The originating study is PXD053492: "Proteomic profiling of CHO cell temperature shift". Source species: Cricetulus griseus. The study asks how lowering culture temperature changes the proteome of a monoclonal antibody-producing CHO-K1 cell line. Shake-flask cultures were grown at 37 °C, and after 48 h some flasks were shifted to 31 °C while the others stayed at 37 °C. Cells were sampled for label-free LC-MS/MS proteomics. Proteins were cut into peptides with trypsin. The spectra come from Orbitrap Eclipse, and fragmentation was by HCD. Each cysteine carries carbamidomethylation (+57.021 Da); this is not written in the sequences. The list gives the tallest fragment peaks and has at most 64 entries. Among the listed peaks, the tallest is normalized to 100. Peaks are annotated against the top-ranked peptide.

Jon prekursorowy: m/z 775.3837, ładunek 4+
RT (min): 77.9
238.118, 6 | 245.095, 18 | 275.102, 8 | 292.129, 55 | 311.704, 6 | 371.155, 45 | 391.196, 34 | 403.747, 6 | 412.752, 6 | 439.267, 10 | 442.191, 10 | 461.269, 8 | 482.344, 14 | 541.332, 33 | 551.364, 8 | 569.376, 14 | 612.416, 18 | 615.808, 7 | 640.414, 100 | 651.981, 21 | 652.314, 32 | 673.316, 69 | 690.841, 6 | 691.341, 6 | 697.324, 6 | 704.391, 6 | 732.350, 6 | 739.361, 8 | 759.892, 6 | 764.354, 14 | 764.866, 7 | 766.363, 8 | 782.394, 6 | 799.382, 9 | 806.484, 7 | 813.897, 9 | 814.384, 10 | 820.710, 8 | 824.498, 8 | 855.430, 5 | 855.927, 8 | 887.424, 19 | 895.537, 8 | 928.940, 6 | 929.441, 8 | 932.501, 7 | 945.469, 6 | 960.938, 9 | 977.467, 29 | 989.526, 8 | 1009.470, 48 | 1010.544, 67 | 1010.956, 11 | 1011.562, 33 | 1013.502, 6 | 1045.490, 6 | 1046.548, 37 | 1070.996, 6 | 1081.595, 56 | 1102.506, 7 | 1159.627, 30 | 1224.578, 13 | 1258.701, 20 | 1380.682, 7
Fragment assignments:
- y4, 461.27
- y6 +YD, 739.36
- y10, 1224.58
- y12 +GV, 1380.68
- y12++, 690.84
- y13++ +M(+15.99), 764.35
- y14++ +V, 813.90
- y15++ +F, 887.42
- y16++ +M(+15.99), 960.94
- y17++ +P, 1009.47
- y17+++, 673.32
- y19++ +DA, 1102.51
- b4, 482.34
- b5 +S, 569.38
- b6 +A, 640.41
- b8 +PS, 824.50
- b8++, 412.75
- b9 +A, 895.54
- b11 +DA, 1081.60
- y15-CH4SO++, 855.43
- y16-CH4SO++, 928.94
- y17-CH4SO++, 977.47
- b5-H2O, 551.36
- b6-H2O++, 311.70
- b8-H2O, 806.48
- b8-H2O++, 403.75
- b9-H2O++, 439.27
- a6, 612.42
- int PM(+15.99), 245.10
- int PSAD, 371.16
- int PSADA, 442.19
- y12++ isotope, 691.34
- y15-CH4SO++ isotope, 855.93
- y16-CH4SO++ isotope, 929.44
Leading candidate: RVIISAPSADAPM(+15.99)FVM(+15.99)GVNQDKYDNSLK
How sure: very strong, 99%
PTMs: oxidation on M13 and oxidation on M16
Formula: C134H216N36O44S2
Theoretical neutral mass: 3097.5213 Da
Precursor mass error: -5.0 ppm
Explained intensity: 55%
Backbone bonds with an ion: 14 of 27
Order not fixed by the main ion series: R1-I4, P7-S8, D10-A11, G17-V18, N19-K22, Y23-D24, N25-K28